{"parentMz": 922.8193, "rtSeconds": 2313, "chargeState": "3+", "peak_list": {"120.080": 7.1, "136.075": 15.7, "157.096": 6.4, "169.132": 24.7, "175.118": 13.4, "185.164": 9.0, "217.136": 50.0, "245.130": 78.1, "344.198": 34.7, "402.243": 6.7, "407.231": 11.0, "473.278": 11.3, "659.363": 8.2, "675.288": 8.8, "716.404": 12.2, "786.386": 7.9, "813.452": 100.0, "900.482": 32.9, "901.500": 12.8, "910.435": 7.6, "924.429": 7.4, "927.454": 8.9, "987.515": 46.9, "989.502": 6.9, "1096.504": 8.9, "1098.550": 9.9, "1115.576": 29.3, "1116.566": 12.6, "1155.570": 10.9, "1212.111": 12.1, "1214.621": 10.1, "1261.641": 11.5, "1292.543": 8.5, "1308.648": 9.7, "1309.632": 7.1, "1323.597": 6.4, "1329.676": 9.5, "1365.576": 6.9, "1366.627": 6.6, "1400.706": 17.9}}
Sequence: IMVIDSIQVMHVADVQSSPGSVAQVR, strong
PTMs: none
Molecular formula: C118H200N34O38S2
Monoisotopic mass: 2765.4204 Da
Precursor mass error: +5.7 ppm
Intensity explained: 71%
Backbone bonds with an ion: 13 of 25
Protein: DNA repair protein RadA (radA, Q9KPM4)
Taxon: Vibrio cholerae
Peak identities:
- y1, 175.118
- a2, 217.136
- b2, 245.130
- b3, 344.198
- y3, 402.243
- y8^2+, 407.231
- y4, 473.278
- y7, 716.404
- y8, 813.452
- b8, 900.482
- y10, 987.515
- y11-17, 1098.550
- y11, 1115.576
- y22^2+, 1155.570
- y23^2+, 1212.111
- y24^2+, 1261.641
- y13, 1329.676
- y14, 1400.706

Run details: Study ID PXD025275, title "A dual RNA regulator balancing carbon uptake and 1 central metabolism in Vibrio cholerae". The specimen is from Vibrio cholerae O1 biovar El Tor str. N16961. Conditions of this sample: material: cell lysate immunoprecipitate; genotype: wild type with empty vector control; treatment: anti-FLAG pull-down; medium: LB; time: mid-log phase. Proteins were subjected to digestion with trypsin. Mass spectrometer Q Exactive Plus, fragmentation HCD.